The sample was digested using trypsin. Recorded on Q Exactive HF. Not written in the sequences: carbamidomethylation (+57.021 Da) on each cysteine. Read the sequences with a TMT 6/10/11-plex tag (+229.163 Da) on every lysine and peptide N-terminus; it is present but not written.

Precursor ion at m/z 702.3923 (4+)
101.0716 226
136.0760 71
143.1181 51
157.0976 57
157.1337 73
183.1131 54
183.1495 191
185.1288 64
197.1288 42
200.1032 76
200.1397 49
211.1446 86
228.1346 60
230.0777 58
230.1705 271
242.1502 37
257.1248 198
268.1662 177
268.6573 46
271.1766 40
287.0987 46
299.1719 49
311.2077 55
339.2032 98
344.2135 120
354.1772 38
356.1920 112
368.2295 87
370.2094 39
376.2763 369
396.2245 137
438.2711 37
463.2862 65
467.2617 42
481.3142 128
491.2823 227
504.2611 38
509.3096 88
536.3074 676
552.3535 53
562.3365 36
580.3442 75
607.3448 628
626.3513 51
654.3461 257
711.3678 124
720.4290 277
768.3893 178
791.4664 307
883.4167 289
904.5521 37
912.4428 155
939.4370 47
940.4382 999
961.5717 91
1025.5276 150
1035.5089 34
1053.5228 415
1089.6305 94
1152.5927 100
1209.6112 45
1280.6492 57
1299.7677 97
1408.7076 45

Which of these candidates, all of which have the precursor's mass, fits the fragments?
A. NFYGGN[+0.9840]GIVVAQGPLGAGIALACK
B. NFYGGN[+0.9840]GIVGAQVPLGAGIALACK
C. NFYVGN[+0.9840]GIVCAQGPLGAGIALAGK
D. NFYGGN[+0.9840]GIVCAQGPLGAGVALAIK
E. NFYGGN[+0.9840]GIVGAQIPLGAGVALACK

B, which is NFYGGN[+0.9840]GIVGAQVPLGAGIALACK. Matched b and y ions by option: 19 for A, 22 for B, 4 for C, 10 for D and 18 for E.

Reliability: 99%
Peaks accounted for: 376.28 [y1+], 536.31 [y2+], 268.66 [y2++], 607.34 [y3+], 720.43 [y4+], 791.47 [y5+], 904.55 [y6+], 961.57 [y7+], 1089.63 [y9+], 1299.77 [y11+], 344.21 [b1+], 491.28 [b2+], 654.35 [b3+], 711.37 [b4+], 768.39 [b5+], 883.42 [b6+], 940.44 [b7+], 1053.52 [b8+], 1152.59 [b9+], 1209.61 [b10+], 1280.65 [b11+], 1408.71 [b12+], 1035.51 [b8-H2O+], 463.29 [a2+], 626.35 [a3+], 912.44 [a7+], 1025.53 [a8+], 157.10 [internal-VG], 157.13 [internal-IA-CO], 183.15 [internal-PL-CO], 185.13 [internal-IA], 197.13 [internal-VP], 200.10 [internal-AQ], 200.14 [internal-QV-CO], 211.14 [internal-PL], 228.13 [internal-QV], 230.08 [internal-GGN[+0.9840]], 242.15 [internal-LGA], 257.12 [internal-GAQ], 268.17 [internal-PLG], 287.10 [internal-GGN[+0.9840]G], 299.17 [internal-AQV], 339.20 [internal-PLGA], 356.19 [internal-VGAQ], 396.22 [internal-AQVP], 438.27 [internal-QVPL], 509.31 [internal-PLGAGI], 101.07 [imm(Q)], 136.08 [imm(Y)], 230.17 [cleaved tag]